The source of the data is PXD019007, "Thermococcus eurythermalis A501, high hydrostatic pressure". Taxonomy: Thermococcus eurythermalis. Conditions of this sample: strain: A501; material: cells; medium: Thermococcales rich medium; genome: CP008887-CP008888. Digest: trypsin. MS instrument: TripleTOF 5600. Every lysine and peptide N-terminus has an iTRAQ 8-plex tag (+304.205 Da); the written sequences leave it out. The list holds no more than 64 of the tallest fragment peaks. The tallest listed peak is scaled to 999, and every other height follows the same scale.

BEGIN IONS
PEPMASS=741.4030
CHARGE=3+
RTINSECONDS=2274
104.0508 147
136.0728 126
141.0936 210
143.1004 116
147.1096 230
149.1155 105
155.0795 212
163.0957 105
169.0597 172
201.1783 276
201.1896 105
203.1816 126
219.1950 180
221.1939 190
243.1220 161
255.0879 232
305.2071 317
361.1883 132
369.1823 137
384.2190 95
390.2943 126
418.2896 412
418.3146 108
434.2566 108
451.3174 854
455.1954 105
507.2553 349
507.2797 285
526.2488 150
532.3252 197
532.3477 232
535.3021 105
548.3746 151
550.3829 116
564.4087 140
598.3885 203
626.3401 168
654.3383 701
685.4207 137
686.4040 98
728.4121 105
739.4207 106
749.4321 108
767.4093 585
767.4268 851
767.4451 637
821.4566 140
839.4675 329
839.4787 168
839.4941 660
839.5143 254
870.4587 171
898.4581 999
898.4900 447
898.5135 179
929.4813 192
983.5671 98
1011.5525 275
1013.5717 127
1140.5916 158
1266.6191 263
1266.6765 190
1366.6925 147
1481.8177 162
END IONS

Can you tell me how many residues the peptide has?
Residue count: 15.

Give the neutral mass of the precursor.
Taking the proton mass 1.00728 off the m/z and then multiplying by 3 gives 2221.187 Da.

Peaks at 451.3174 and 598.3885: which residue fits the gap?
The difference is 147.0711, which corresponds to phenylalanine (F), residue mass 147.0684.

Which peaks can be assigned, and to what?
imm(M) = 104.0508, y1 = 451.3174, y2 = 598.3885, a3 = 626.3401, b3 = 654.3383, y3 = 685.4207, b4 = 767.4268, y5 = 839.4941, b5 = 898.4581, b6 = 1011.5525, b7 = 1140.5916

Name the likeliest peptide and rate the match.
SDFLMIEGSVPGSFK (very high)

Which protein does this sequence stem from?
Large ribosomal subunit protein uL3 (rpl3, A0A097QTG5), residues 300 to 314.

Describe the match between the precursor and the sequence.
Referenced to the computed m/z of 741.4044, the error is -1.9 ppm.

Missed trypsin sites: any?
Zero.

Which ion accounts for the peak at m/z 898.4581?
You are looking at b5 at m/z 898.4581, which corresponds to the first 5 residues (SDFLM), charge 1+.